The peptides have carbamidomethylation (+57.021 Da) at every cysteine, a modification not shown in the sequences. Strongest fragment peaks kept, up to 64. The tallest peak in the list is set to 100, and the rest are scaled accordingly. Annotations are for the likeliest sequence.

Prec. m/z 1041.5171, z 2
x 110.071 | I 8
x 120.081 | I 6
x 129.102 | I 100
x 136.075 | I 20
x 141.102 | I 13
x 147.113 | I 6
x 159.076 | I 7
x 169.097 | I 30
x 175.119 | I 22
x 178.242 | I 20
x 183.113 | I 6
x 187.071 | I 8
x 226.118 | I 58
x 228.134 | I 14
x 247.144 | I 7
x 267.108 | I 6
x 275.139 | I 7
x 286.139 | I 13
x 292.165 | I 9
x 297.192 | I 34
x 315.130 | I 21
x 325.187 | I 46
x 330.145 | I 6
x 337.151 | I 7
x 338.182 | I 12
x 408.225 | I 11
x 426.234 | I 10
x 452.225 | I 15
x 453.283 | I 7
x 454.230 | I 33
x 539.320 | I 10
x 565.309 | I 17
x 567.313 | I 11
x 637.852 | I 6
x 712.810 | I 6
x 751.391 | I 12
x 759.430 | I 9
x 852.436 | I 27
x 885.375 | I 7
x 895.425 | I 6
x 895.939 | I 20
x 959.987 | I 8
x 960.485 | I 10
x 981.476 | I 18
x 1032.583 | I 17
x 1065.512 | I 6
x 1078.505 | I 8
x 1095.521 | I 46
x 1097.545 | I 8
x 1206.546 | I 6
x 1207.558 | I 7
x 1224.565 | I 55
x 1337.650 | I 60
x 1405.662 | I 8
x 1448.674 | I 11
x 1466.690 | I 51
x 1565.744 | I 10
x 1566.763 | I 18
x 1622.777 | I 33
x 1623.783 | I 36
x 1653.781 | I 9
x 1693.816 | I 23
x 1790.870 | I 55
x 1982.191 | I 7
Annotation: 136.075 imm. Y, 141.102 int. PA-CO, 169.097 int. PA, 175.119 y1, 226.118 int. PAG, 228.134 int. LN, 275.139 b2-NH3, 286.139 int. GVE, 292.165 b2, 297.192 int. KPA, 325.187 int. PAGV, 338.182 y2, 452.225 y3, 454.230 int. PAGVE, 565.309 y4, 567.313 int. PAGVEI, 751.391 y5, 852.436 y6, 895.939 y15^2, 959.987 y16^2, 960.485 y16^2 13C, 981.476 y7, 1095.521 y8, 1206.546 y9-H2O, 1207.558 y9-H2O 13C, 1224.565 y9, 1337.650 y10, 1448.674 y11-H2O, 1466.690 y11, 1622.777 y13, 1623.783 y13 13C, 1693.816 y14, 1790.870 y15
First choice: YKPAGVEIENETWLNYR - high, 99%
Mods: none
Calculated mass: 2081.0218 Da
Error: -1.0 ppm
Intensity explained: 69%
Backbone bonds with an ion: 15 of 16
Residues the ladder does not order: G5-V6

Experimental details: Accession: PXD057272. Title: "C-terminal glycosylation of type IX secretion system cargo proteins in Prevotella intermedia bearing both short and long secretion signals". The sample is from Prevotella intermedia ATCC 25611 = DSM 20706. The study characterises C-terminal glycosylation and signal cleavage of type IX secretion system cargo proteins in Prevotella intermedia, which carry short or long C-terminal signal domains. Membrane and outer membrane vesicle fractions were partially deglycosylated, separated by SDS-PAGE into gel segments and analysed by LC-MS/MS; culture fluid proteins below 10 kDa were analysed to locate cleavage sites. The sample: strain: ATCC 25611; medium: brain-heart infusion and tryptic soy broth with hemin, vitamin K and cysteine; time: 24 h growth. Enzyme used for proteolysis: trypsin. The experiment used Orbitrap Fusion Lumos as its mass spectrometer.